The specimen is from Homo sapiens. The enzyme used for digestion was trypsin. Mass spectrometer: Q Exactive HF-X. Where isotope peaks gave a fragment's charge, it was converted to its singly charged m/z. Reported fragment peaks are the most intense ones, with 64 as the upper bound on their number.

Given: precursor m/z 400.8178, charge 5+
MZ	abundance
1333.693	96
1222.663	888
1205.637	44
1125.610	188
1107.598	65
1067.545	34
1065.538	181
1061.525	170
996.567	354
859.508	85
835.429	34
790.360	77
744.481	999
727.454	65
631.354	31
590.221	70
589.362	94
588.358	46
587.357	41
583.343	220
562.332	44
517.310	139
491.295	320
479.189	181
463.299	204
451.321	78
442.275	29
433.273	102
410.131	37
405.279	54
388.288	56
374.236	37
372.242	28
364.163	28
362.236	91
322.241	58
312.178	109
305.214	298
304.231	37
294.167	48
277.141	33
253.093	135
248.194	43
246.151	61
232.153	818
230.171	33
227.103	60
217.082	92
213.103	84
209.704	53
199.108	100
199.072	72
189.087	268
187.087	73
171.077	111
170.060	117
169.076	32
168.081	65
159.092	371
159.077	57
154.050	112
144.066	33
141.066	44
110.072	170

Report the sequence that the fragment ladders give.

The 5+ precursor ion, m/z 400.8178, has neutral mass 1999.053 Da.

The y ladder begins at 19.018 (water plus a proton) and is read from the C-terminus:
y1 451.321: +432.303 = K(+304.21)
y3 744.481: +293.160 = a gap (could be H + R, in either order)
y4 859.508: +115.027 = D
y5 996.567: +137.059 = H
y6 1125.610: +129.043 = E
y7 1222.663: +97.053 = P
The last y ion falls 777.40 short of MH+, which corresponds to a stretch of undetermined residues

b ladder as read from the N-terminus, with a proton (1.007) as the base:
b1 491.295: +490.288 = W with the terminal +304.21
b2 562.332: +71.037 = A

From b 562.332, y 1222.663 and the neutral mass: 216.07 = a gap (could be D + T, or E + S, in either order)

Combined: [TMTpro]-WA<216.07>PEHD<293.160>K[TMTpro]. These steps give only the mass of each gap.

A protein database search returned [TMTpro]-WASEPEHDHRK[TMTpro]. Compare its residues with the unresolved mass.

The gap of 216.07 is SE, calculated 216.075.
The gap of 293.160 is HR, calculated 293.160.
Total: 1999.052 Da calculated, 1999.053 Da from the precursor.

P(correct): 99%
Peak labels:
110.07 H immonium
141.07 internal-AS-H2O
159.08 internal-AS
159.09 W immonium
189.09 internal-SE-CO
199.07 internal-SE-H2O
199.11 internal-EP-CO
217.08 internal-SE
227.10 internal-EP
253.09 internal-HD
294.17 internal-HR
305.21 tag ion
364.16 internal-PEH
451.32 y1
463.30 a1
479.19 internal-PEHD
491.30 b1
562.33 b2
631.35 b3-H2O
727.45 y3-NH3
744.48 y3
859.51 y4
996.57 y5
1107.60 y6-H2O
1125.61 y6
1205.64 y7-NH3
1222.66 y7
1333.69 y8-H2O